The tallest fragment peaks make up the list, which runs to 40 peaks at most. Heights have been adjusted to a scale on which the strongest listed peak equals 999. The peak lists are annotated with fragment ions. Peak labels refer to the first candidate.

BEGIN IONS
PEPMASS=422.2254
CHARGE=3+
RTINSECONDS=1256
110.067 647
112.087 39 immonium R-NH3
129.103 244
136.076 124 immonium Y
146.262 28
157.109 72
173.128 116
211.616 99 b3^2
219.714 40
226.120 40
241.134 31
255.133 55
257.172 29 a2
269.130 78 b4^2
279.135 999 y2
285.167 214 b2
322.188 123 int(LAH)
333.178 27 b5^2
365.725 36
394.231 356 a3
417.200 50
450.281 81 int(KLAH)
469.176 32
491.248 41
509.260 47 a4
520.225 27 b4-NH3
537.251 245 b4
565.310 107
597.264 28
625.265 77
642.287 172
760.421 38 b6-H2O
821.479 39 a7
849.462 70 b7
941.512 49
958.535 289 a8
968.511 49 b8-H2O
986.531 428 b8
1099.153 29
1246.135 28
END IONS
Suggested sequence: RQHDKLAHPY
Est. probability: 99%
PTMs: none
Molecular formula: C56H85N19O15
Calculated monoisotopic mass: 1263.6473 Da
Protein match: Maestro heat-like repeat-containing protein family member 1 (MROH1, Q8NDA8)
Protein positions: 52-61
Order not fixed by the main ion series: R1-Q2, L6-A7, P9-Y10

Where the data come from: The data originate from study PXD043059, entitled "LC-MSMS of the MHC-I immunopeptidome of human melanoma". The biological source of the sample is Homo sapiens. Sample details: extract: MHC class I immunoprecipitated peptides. No enzymatic digestion preceded the measurement of these peptides. Recorded on orbitrap.